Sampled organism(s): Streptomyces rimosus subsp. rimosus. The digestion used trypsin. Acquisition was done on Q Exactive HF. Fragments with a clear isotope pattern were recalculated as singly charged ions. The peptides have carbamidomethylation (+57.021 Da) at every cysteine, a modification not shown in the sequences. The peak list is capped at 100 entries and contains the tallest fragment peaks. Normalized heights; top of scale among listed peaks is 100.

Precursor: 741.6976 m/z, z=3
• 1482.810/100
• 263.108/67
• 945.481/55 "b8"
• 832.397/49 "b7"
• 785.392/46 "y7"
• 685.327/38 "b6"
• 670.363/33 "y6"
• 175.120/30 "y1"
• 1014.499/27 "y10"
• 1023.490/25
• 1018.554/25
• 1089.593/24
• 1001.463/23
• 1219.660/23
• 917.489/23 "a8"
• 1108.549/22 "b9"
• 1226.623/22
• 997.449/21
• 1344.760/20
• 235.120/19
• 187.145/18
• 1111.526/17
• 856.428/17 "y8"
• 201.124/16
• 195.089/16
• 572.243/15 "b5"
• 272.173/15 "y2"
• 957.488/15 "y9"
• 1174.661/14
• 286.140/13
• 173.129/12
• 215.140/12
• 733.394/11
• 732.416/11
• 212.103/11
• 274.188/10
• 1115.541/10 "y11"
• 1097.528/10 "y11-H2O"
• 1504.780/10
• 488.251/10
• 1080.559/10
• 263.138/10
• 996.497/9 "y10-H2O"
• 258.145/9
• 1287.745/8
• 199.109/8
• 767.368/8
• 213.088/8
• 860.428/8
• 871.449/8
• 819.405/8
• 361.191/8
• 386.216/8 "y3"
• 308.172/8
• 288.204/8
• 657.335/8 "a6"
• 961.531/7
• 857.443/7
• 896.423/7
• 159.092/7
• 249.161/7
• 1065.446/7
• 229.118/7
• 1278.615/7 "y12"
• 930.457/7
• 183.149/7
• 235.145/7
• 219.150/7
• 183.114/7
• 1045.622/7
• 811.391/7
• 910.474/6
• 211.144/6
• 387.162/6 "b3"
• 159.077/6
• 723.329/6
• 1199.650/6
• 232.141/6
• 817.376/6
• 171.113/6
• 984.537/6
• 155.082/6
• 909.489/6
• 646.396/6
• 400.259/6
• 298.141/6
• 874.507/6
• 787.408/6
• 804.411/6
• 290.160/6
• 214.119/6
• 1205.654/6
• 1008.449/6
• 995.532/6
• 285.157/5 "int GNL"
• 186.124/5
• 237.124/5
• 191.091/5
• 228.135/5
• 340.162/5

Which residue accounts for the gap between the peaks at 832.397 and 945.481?
Gap of 113.084 observed, consistent with residue mass 113.084 for leucine or isoleucine (L/I).

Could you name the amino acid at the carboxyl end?
The residue is arginine (R).

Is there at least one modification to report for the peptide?
Yes. To be listed: deamidation on N14.

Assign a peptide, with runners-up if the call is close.
RDDGQLFLYTGTAN(+0.98)GNLNPR
P(correct): 0.99

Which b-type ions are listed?
b3, b5, b6, b7, b8 and b9.

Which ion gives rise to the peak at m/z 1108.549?
m/z 1108.549 is identified as b9, representing the first 9 residues (RDDGQLFLY), charge 1+.